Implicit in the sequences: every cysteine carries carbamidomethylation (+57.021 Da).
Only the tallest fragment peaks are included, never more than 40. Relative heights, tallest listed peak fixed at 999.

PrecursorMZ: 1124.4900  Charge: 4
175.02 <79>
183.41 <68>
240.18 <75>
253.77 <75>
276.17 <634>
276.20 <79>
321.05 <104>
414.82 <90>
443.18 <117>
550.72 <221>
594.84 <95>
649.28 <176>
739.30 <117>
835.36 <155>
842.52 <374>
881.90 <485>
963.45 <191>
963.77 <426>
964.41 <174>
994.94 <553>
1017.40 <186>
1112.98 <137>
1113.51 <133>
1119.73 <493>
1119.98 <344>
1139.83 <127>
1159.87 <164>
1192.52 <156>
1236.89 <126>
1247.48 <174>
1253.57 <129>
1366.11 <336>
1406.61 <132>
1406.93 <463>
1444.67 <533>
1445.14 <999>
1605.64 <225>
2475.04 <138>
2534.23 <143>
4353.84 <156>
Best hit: MLDEEGDTQTEETQPSETKEVEPEPTEDKDLEADEEDTR (0.60)
Neutral mass: 4493.931 Da
Peak assignments: [(276.17, "y2+"), (443.18, "int(PTED)"), (649.28, "y5+"), (835.36, "y7+"), (881.90, "y15++"), (963.45, "y25+++"), (964.41, "y8+"), (994.94, "y17++"), (1119.98, "precursor-H2O++++"), (1192.52, "y10+"), (1406.61, "b25-H2O++"), (1444.67, "y25++")]

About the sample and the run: The sample was obtained from Homo sapiens. Spectra were acquired by HCD fragmentation.